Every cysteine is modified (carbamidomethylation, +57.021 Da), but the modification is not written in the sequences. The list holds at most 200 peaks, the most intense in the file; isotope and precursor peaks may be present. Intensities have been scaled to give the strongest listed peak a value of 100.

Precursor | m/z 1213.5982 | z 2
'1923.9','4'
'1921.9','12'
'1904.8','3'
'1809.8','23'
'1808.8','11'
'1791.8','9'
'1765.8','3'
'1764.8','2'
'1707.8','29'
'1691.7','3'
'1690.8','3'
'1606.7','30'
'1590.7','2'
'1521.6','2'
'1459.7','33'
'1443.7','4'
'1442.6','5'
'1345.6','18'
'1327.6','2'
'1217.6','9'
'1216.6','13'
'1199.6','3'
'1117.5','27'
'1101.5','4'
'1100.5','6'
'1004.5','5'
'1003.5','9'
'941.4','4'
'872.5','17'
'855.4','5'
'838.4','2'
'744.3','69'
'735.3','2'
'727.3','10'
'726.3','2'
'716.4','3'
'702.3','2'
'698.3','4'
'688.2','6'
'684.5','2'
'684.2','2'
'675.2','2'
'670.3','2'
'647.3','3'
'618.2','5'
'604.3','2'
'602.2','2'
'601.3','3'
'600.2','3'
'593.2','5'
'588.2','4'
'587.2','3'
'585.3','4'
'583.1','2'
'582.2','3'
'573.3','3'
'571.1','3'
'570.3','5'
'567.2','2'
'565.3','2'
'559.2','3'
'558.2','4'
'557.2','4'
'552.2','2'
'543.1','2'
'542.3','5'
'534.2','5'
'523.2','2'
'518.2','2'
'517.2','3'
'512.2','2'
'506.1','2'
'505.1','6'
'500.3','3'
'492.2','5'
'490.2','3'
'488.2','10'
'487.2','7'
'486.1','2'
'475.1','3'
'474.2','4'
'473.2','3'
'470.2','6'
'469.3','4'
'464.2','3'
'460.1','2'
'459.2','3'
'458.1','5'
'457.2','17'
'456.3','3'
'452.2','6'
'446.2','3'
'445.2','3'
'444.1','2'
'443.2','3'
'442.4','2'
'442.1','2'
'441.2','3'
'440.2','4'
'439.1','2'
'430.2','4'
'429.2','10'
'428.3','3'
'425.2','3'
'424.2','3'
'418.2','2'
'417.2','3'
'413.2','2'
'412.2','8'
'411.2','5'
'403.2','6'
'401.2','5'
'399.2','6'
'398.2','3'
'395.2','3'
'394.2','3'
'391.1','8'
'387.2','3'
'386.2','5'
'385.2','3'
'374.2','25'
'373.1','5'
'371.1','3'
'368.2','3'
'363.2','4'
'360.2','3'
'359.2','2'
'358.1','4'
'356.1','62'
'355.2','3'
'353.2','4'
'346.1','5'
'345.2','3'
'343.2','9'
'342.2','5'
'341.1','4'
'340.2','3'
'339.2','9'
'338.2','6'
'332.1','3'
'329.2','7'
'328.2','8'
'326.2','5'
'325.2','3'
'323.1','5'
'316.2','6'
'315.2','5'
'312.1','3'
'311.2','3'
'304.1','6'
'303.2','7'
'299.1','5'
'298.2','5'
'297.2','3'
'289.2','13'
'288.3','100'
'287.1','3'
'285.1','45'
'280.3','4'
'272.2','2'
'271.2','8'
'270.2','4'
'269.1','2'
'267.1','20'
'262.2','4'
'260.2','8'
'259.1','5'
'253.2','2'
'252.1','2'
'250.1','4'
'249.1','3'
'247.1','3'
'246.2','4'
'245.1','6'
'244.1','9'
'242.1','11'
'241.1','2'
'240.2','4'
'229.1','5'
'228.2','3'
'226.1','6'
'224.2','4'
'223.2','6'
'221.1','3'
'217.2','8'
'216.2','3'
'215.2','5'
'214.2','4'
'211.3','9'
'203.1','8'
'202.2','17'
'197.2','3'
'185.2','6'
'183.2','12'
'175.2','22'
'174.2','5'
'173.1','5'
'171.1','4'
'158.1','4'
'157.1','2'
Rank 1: NSTAMLTTFNEVNMKPIMDLR
Match confidence: high
Could also be: nothing close
Molecular formula: C103H172N28O33S3 | Calculated monoisotopic mass: 2425.1804 Da | Bonds covered: 18 of 20 | Source protein: Dihydrolipoyllysine-residue succinyltransferase component of 2-oxoglutarate dehydrogenase complex (sucB, P0AFG7) | Residues: 197-217 | Neutral mass: 2425.182 Da | Order not shown by the fragments: N1-S2, T3-A4
Ions assigned:
175.2: y1+
202.2: b2+
270.2: y2-H2O+
285.1: b3-H2O+
288.3: y2+
346.1: a4+
356.1: b4-H2O+
374.2: b4+
403.2: y3+
487.2: b5-H2O+
488.2: b5-NH3+
505.1: b5+
506.1: b5+ isotope
517.2: y4-NH3+
534.2: y4+
600.2: b6-H2O+
601.3: b6-NH3+
618.2: b6+
647.3: y5+
702.3: b7-NH3+
726.3: y6-H2O+
727.3: y6-NH3+
744.3: y6+
855.4: y7-NH3+
872.5: y7+
1003.5: y8+
1004.5: y8+ isotope
1100.5: y9-NH3+
1101.5: y9-NH3+ isotope
1117.5: y9+
1199.6: y10-NH3+
1216.6: y10+
1217.6: y10+ isotope
1327.6: y11-H2O+
1345.6: y11+
1442.6: y12-NH3+
1443.7: y12-NH3+ isotope
1459.7: y12+
1606.7: y13+
1707.8: y14+
1791.8: y15-NH3+
1808.8: y15+
1921.9: y16+

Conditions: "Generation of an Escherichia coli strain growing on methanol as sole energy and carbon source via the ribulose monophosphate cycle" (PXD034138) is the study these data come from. organism=Escherichia coli. The study compares the proteome of an ancestral methanol-dependent Escherichia coli strain (BW25113 ΔfrmA ΔtpiA expressing mdh, hps and phi) grown on methanol plus pyruvate with that of an evolved synthetic methylotroph grown on methanol alone. Five biological replicate cultures per strain were harvested at mid-exponential phase and analysed by label-free proteomics. Protease used: trypsin. Analysis was carried out on Orbitrap Fusion Lumos. Low-resolution MS/MS; allow 0.5 m/z on fragment masses.